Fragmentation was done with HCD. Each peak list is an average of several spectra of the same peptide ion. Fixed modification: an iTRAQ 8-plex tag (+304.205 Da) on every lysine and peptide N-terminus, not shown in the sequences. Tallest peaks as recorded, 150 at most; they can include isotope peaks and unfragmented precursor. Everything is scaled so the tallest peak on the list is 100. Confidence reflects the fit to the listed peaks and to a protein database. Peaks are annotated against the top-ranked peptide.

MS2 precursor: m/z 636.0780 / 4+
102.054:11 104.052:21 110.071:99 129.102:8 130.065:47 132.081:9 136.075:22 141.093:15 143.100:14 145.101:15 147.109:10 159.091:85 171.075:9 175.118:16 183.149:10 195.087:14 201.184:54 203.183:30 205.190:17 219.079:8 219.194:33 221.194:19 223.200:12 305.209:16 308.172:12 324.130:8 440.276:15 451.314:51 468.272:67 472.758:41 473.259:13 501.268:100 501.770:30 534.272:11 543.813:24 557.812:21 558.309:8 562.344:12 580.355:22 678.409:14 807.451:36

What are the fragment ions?
y1 +K 451.314; y2 +E 580.355; b1 +Y 468.272; b3 +PI 678.409; b4 +E 807.451; b5++ +H 472.758; b6++ +G 501.268; b7++ +I 557.812; y2-H2O 562.344; a1 440.276; int HG 195.087; int HGI 308.172; int EHG 324.130; int PIEHG 534.272; Imm-E 102.054; Imm-M 104.052; Imm-H 110.071; Imm-Y 136.075; Imm-W 159.091; intact tag 305.209; b5++ iso1 473.259; b6++ iso1 501.770; b7++ iso1 558.309

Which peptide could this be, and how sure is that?
YPIEHGIVSNWDDMEK 0.99

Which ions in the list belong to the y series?
y1 and y2.

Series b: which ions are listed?
b1, b3, b4, b5, b6 and b7.

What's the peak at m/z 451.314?
The ion y1 gives the peak at m/z 451.314; it corresponds to the last residue (K), charge 1+.